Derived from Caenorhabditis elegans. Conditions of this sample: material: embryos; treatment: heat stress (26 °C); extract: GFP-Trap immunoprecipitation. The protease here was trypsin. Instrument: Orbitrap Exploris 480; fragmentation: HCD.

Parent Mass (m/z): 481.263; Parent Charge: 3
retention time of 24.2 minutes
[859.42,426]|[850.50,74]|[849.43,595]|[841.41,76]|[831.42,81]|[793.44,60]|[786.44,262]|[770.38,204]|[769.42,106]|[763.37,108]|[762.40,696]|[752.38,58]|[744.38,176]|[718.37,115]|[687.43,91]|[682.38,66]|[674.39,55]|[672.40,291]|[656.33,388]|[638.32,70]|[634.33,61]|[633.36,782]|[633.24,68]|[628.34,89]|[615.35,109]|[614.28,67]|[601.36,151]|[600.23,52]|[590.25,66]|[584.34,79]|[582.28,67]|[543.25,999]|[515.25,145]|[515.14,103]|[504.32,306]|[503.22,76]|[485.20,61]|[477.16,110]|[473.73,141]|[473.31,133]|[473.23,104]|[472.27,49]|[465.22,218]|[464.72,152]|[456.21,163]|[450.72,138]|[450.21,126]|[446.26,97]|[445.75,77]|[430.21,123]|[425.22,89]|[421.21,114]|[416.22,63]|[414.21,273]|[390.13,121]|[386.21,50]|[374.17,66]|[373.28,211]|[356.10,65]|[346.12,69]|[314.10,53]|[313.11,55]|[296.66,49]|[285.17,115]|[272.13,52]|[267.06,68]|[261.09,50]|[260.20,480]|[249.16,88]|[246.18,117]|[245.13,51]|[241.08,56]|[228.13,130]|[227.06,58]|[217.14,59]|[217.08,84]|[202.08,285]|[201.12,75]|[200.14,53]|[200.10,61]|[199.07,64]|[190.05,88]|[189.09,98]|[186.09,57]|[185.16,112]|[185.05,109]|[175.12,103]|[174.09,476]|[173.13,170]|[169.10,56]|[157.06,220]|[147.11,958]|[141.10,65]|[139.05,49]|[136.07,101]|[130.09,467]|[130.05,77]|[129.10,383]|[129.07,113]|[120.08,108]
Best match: RQEELNAQNLVK
Reliability: 99%
Close rivals: none
Mods: none; Molecular formula: C60H104N20O21; Monoisotopic mass: 1440.7685 Da; Explained intensity: 35%; Cleavages seen: 9 of 11; Protein: Spindle assembly abnormal protein 5 (sas-5, Q20010); Position in protein: 155-166; Organism: Caenorhabditis elegans
Peak identities: [(129.10, "y1-H2O"), (130.09, "y1-NH3"), (147.11, "y1"), (246.18, "y2"), (272.13, "b4++"), (285.17, "b2"), (386.21, "a3"), (414.21, "b3"), (421.21, "b7++"), (473.31, "y4"), (515.25, "a4"), (543.25, "b4"), (584.34, "y5-NH3"), (601.36, "y5"), (628.34, "a5"), (634.33, "y11-H2O++"), (638.32, "b5-H2O"), (656.33, "b5"), (672.40, "y6"), (769.42, "y7-NH3"), (770.38, "b6"), (786.44, "y7"), (841.41, "b7")]